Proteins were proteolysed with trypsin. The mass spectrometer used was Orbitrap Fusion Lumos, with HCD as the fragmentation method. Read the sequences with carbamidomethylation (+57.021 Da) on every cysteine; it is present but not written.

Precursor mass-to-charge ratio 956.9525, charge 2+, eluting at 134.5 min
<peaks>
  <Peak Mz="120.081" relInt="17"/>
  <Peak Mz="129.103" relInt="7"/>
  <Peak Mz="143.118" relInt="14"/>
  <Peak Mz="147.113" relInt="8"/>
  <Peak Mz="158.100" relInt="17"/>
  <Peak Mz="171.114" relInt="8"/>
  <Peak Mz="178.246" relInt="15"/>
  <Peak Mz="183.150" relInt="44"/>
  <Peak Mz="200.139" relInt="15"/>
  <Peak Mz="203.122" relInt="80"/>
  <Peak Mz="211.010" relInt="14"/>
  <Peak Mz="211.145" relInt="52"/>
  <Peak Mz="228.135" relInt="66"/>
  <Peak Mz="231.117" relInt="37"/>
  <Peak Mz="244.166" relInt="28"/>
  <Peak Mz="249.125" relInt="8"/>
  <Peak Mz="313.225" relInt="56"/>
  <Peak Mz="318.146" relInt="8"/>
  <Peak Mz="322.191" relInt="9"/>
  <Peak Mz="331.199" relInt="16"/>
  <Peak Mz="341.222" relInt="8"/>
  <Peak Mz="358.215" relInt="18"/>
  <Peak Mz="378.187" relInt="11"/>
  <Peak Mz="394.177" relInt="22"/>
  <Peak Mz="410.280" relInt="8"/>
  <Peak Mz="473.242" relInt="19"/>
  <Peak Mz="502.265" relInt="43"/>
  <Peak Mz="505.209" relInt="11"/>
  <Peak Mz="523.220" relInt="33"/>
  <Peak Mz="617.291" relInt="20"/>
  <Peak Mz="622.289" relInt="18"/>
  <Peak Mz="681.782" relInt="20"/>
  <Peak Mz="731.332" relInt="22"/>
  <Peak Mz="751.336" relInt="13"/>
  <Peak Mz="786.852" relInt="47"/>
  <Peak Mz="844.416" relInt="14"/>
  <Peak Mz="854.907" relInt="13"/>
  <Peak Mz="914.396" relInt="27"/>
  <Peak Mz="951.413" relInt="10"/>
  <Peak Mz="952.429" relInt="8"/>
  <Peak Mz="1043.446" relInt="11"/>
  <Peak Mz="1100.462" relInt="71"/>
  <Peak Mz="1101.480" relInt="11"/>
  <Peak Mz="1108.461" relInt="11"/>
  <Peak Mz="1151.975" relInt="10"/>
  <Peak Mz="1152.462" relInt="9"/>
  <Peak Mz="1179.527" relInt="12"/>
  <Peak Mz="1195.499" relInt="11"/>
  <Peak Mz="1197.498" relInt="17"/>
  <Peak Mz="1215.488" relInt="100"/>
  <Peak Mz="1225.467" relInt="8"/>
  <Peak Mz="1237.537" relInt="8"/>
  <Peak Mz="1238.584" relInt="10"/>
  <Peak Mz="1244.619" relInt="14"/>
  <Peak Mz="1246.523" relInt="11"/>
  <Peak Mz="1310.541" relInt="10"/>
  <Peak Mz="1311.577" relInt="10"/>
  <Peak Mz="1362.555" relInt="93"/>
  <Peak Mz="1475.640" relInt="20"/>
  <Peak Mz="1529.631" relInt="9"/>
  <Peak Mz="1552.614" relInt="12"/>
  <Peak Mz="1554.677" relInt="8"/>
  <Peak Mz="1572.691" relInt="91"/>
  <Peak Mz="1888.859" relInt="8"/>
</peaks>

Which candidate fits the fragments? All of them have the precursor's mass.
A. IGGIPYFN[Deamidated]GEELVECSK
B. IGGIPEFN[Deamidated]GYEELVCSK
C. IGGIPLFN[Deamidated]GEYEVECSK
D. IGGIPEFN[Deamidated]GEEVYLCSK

Choice C (IGGIPLFN[Deamidated]GEYEVECSK).

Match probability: 0.99
Interpreted peaks: 1215.488 [y10], 1362.555 [y11], 1572.691 [y13], 1100.462 [y9], 228.135 [b3], 313.225 [a4], 211.145 [int(IP)], 786.852 [y13++], 183.150 [int(IP-CO)], 523.220 [y4], 914.396 [y7], 394.177 [y3], 1475.640 [y12], 681.782 [y11++], 473.242 [int(PLFN[Deamidated])], 622.289 [y5], 358.215 [int(PLF)], 120.081 [imm F], 200.139 [a3], 143.118 [a2], 751.336 [y6], 1043.446 [y8], 505.209 [y4-H2O], 171.114 [b2], 147.113 [y1], 1554.677 [y13-H2O], 341.222 [b4], 129.103 [y1-H2O]